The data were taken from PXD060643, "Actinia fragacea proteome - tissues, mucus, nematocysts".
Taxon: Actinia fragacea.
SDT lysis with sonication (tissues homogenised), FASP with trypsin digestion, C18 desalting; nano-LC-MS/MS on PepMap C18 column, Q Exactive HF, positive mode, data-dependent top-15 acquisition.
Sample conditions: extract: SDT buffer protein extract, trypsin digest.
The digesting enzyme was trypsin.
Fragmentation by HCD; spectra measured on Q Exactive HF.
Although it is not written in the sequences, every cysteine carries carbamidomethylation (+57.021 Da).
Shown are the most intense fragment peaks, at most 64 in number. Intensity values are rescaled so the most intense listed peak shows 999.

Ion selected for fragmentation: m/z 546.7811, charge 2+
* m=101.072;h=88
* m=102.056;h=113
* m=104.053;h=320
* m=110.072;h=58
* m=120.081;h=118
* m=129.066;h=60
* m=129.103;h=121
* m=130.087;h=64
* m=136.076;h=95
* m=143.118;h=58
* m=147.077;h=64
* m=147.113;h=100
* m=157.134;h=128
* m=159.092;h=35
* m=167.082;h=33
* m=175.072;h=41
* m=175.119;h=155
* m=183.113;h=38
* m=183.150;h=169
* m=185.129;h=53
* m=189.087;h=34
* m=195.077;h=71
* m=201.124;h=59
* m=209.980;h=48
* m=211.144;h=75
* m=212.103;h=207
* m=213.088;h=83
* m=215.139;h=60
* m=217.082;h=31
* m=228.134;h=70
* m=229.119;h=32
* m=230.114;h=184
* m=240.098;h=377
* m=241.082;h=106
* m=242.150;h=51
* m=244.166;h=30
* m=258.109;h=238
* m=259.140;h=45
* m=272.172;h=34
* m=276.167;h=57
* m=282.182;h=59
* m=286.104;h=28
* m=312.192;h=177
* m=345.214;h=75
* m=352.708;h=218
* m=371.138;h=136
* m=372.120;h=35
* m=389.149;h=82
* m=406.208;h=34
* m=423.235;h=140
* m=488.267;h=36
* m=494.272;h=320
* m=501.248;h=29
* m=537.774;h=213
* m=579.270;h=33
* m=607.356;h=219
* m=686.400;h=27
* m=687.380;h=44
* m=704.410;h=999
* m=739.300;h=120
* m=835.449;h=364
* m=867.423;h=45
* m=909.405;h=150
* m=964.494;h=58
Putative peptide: QEMPLAFTR - almost certain, 99%
Modifications: none
Molecular formula: C48H77N13O14S
Bond coverage: 8 of 8
Protein: Vinculin (LOC116293823, A0A6P8HPZ5)
Location: 71-79
Measured neutral mass: 1091.548 Da
Stretches of unproven order: none
Fragment matches:
* m=101.072;h=88 = a1
* m=102.056;h=113 = Imm-E
* m=104.053;h=320 = Imm-M
* m=110.072;h=58 = n/a
* m=120.081;h=118 = Imm-F
* m=129.066;h=60 = n/a
* m=129.103;h=121 = n/a
* m=130.087;h=64 = n/a
* m=136.076;h=95 = n/a
* m=143.118;h=58 = n/a
* m=147.077;h=64 = n/a
* m=147.113;h=100 = n/a
* m=157.134;h=128 = internal LA-CO
* m=159.092;h=35 = n/a
* m=167.082;h=33 = n/a
* m=175.072;h=41 = n/a
* m=175.119;h=155 = y1
* m=183.113;h=38 = n/a
* m=183.150;h=169 = internal PL-CO
* m=185.129;h=53 = internal LA
* m=189.087;h=34 = n/a
* m=195.077;h=71 = n/a
* m=201.124;h=59 = n/a
* m=209.980;h=48 = n/a
* m=211.144;h=75 = internal PL
* m=212.103;h=207 = n/a
* m=213.088;h=83 = n/a
* m=215.139;h=60 = n/a
* m=217.082;h=31 = n/a
* m=228.134;h=70 = n/a
* m=229.119;h=32 = n/a
* m=230.114;h=184 = a2
* m=240.098;h=377 = b2-H2O
* m=241.082;h=106 = b2-NH3
* m=242.150;h=51 = n/a
* m=244.166;h=30 = n/a
* m=258.109;h=238 = b2
* m=259.140;h=45 = y2-NH3
* m=272.172;h=34 = n/a
* m=276.167;h=57 = y2
* m=282.182;h=59 = internal PLA
* m=286.104;h=28 = n/a
* m=312.192;h=177 = n/a
* m=345.214;h=75 = n/a
* m=352.708;h=218 = y6++
* m=371.138;h=136 = b3-H2O
* m=372.120;h=35 = b3-NH3
* m=389.149;h=82 = b3
* m=406.208;h=34 = y3-NH3
* m=423.235;h=140 = y3
* m=488.267;h=36 = n/a
* m=494.272;h=320 = y4
* m=501.248;h=29 = n/a
* m=537.774;h=213 = parent-H2O++
* m=579.270;h=33 = n/a
* m=607.356;h=219 = y5
* m=686.400;h=27 = y6-H2O
* m=687.380;h=44 = y6-NH3
* m=704.410;h=999 = y6
* m=739.300;h=120 = n/a
* m=835.449;h=364 = y7
* m=867.423;h=45 = n/a
* m=909.405;h=150 = n/a
* m=964.494;h=58 = y8